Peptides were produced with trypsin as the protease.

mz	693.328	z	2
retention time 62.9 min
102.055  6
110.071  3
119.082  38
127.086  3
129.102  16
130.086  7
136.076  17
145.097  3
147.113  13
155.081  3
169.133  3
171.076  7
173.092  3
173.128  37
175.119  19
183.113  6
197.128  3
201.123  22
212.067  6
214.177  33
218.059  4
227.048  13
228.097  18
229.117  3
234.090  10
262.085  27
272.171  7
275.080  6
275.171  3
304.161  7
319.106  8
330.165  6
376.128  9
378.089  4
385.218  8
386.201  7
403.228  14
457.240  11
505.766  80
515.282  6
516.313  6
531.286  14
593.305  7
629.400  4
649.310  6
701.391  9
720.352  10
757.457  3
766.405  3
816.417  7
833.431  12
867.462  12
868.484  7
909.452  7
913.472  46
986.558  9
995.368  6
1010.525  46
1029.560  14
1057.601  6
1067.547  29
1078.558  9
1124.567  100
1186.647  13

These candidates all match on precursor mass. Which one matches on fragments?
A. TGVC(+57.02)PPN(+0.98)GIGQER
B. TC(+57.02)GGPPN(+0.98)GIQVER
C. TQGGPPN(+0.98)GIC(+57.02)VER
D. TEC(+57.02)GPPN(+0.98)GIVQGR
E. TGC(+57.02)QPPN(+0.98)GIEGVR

B fits best. Matches (b and y ions) = 2 for A, 15 for B, 3 for C, 1 for D and 3 for E.

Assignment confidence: confident, 99%
Peak identities: 175.119: y1; 304.161: y2; 403.228: y3; 531.286: y4; 701.391: y6; 816.417: y7; 913.472: y8; 457.240: y8(2+); 1010.525: y9; 505.766: y9(2+); 1067.547: y10; 1124.567: y11; 262.085: b2; 319.106: b3; 376.128: b4; 385.218: y3-H2O; 386.201: y3-NH3; 234.090: a2; 127.086: internal-GP-CO; 155.081: internal-GP; 201.123: internal-VE-CO; 218.059: internal-C(+57.02)G; 229.117: internal-VE; 275.080: internal-C(+57.02)GG; 102.055: imm. E